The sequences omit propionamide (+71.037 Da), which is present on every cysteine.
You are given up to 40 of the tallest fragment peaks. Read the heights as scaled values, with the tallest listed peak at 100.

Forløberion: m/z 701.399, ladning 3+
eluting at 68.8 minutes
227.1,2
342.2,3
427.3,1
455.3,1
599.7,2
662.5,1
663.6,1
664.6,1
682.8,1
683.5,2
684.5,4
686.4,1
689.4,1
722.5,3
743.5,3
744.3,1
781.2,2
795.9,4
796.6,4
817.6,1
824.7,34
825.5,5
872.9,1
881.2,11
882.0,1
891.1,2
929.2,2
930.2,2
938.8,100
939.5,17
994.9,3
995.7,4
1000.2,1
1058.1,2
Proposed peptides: {"LIDLGFDIIATQGTANALKK": 0.90}
Cleavages seen: 6 of 19
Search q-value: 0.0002
Neutral mass: 2101.175 Da
Peaks accounted for:
227.1,2 n/a
342.2,3 b3
427.3,1 n/a
455.3,1 n/a
599.7,2 n/a
662.5,1 n/a
663.6,1 n/a
664.6,1 n/a
682.8,1 n/a
683.5,2 n/a
684.5,4 n/a
686.4,1 n/a
689.4,1 n/a
722.5,3 y14 2+
743.5,3 n/a
744.3,1 n/a
781.2,2 n/a
795.9,4 y15 2+
796.6,4 n/a
817.6,1 n/a
824.7,34 y16 2+
825.5,5 n/a
872.9,1 n/a
881.2,11 y17 2+
882.0,1 n/a
891.1,2 n/a
929.2,2 n/a
930.2,2 n/a
938.8,100 y18 2+
939.5,17 n/a
994.9,3 y19 2+
995.7,4 n/a
1000.2,1 n/a
1058.1,2 n/a

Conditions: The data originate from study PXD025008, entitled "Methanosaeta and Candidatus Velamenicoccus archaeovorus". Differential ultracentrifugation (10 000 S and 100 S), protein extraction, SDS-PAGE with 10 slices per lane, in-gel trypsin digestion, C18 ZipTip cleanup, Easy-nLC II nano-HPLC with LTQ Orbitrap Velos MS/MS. Conditions of this sample: run type: fraction series; organism: Methanosaeta and Candidatus Velamenicoccus archaeovorus (enrichment culture); material: cells; medium: methanogenic medium with limonene as carbon source; extract: 10 000 S pellet (10kS cells); fraction: gel slice 02. The peptides result from digestion with trypsin. Setup: LTQ Orbitrap Velos, CID. Expect fragment mass errors of up to 0.5 m/z.